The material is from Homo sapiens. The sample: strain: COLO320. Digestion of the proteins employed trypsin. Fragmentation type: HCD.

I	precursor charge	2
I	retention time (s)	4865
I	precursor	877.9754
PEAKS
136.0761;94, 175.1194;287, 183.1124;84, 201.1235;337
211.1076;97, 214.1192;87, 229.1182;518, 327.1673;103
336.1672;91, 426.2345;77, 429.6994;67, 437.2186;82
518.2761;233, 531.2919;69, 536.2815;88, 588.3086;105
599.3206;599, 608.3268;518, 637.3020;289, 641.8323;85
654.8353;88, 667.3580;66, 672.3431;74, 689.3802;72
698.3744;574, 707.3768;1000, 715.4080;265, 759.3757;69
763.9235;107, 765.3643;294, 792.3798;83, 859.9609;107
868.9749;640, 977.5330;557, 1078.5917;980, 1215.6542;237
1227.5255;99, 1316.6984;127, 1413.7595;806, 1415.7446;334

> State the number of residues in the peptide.
A total of 15 residues.

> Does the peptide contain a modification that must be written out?
The answer is no.

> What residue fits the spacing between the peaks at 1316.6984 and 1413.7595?
The separation is 97.0611, consistent with proline (P) at residue mass 97.0528.

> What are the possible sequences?
* EVIPTHTVYALNIER | 99%

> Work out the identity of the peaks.
m/z 175.1194: y1
m/z 531.2919: y4
m/z 715.4080: y6
m/z 977.5330: y8
m/z 1078.5917: y9
m/z 1215.6542: y10
m/z 608.3268: y10²⁺
m/z 1316.6984: y11
m/z 1413.7595: y12
m/z 707.3768: y12²⁺
m/z 763.9235: y13²⁺
m/z 229.1182: b2
m/z 698.3744: y6-NH3
m/z 599.3206: y10-H2O²⁺
m/z 211.1076: b2-H2O
m/z 201.1235: a2
m/z 868.9749: precursor-H2O²⁺
m/z 336.1672: PTH internal
m/z 437.2186: PTHT internal
m/z 536.2815: PTHTV internal
m/z 136.0761: imm Y

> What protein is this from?
Transcriptional adapter 1 (TADA1, Q96BN2), residues 289 to 303.

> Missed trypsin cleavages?
Zero missed sites.